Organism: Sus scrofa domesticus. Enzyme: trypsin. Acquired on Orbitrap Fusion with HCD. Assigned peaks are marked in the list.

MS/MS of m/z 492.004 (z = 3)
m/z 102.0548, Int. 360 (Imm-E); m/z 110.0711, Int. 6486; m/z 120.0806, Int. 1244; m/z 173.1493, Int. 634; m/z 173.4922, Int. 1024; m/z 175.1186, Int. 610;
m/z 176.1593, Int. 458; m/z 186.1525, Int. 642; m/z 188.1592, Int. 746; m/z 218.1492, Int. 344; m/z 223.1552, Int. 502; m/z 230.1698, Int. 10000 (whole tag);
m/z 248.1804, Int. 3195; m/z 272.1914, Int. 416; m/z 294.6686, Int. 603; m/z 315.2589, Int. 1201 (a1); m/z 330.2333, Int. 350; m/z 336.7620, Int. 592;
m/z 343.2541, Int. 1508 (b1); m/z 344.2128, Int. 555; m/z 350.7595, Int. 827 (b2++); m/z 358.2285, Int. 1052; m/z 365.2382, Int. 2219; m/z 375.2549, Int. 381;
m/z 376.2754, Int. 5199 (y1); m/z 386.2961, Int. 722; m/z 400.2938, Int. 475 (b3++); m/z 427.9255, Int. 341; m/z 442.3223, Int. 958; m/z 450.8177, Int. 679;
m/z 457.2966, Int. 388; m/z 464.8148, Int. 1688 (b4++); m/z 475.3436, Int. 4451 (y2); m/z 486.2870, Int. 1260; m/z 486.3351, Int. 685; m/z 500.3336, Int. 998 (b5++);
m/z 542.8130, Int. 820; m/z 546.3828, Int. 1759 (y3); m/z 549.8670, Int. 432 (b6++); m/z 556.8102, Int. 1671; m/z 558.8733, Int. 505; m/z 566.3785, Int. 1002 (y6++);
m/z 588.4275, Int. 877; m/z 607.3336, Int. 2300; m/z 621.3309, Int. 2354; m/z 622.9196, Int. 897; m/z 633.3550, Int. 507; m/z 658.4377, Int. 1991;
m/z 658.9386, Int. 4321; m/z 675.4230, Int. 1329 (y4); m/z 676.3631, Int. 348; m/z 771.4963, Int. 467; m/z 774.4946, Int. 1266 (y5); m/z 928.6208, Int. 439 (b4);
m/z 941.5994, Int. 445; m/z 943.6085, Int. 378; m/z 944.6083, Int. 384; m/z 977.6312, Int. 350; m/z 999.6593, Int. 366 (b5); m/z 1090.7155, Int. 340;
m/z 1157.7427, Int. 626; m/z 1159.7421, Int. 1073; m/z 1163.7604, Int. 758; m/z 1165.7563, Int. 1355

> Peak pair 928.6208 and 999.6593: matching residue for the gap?
Subtraction gives 71.0385, which matches the residue mass of alanine (A) (71.0371).

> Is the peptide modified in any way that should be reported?
Yes, a TMT 6/10/11-plex tag on the N-terminus, a TMT 6/10/11-plex tag on K2 and a TMT 6/10/11-plex tag on K7.

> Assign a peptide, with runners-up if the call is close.
[+229.1629]-LK[+229.1629]VEAVK[+229.1629]
Confidence in the match: very strong, 99%

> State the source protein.
Titin (A0A8D0P1X1), residues 2652 to 2658; the same sequence is also encoded elsewhere (other genes: 31).

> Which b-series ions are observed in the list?
b1, b2, b3, b4, b5 and b6.

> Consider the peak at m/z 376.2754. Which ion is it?
m/z 376.2754 is labelled y1, which refers to the last residue (K), charge 1+.